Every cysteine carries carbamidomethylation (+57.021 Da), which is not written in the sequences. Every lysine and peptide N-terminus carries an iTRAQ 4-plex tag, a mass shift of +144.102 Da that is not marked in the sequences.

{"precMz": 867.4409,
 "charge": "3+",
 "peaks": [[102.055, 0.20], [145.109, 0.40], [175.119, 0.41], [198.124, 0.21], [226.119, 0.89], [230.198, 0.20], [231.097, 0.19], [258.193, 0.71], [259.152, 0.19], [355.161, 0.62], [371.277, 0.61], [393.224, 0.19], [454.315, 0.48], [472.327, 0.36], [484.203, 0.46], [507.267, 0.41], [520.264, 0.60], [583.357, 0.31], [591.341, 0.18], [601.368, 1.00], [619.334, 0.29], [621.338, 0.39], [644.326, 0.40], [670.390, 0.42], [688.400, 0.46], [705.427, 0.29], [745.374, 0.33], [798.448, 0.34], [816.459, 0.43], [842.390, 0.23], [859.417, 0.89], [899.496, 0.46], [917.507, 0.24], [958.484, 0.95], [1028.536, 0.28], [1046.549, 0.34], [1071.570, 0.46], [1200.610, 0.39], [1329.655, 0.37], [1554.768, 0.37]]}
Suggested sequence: LITESQTEPQEEIVNTHNAFR 0.99
PTMs: only the fixed ones
Formula: C109[13C]3H178N31[15N]O39
Calculated monoisotopic mass: 2599.3000 Da
Precursor error: +0.3 ppm
Intensity explained: 89%
Cleavages seen: 18 of 20
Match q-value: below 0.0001
Source protein: Cysteine-rich secretory protein 4 (Crisp4, E9PVG4)
Location: 76-96
Organism: Mus musculus
Residues whose order the peaks leave open: P9-Q10, A19-F20
Ion assignments:
601.368 → b4
958.484 → y8
859.417 → y7
226.119 → internal PQ
258.193 → b1
355.161 → internal EPQ
371.277 → b2
454.315 → b3-H2O
484.203 → internal EPQE
899.496 → b7-H2O
688.400 → b5
1071.570 → y9
816.459 → b6
670.390 → b5-H2O
175.119 → y1
507.267 → y4
145.109 → tag ion
644.326 → y5
1200.610 → y10
1554.768 → y13
1329.655 → y11
472.327 → b3
798.448 → b6-H2O
1046.549 → b8
745.374 → y6
583.357 → b4-H2O
1028.536 → b8-H2O
917.507 → b7
842.390 → y7-NH3
198.124 → internal PQ-CO
230.198 → a1
102.055 → E immonium
393.224 → y3
231.097 → internal TE

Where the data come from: Species: Mus musculus. Cleaved with trypsin. Instrument of acquisition: Q Exactive.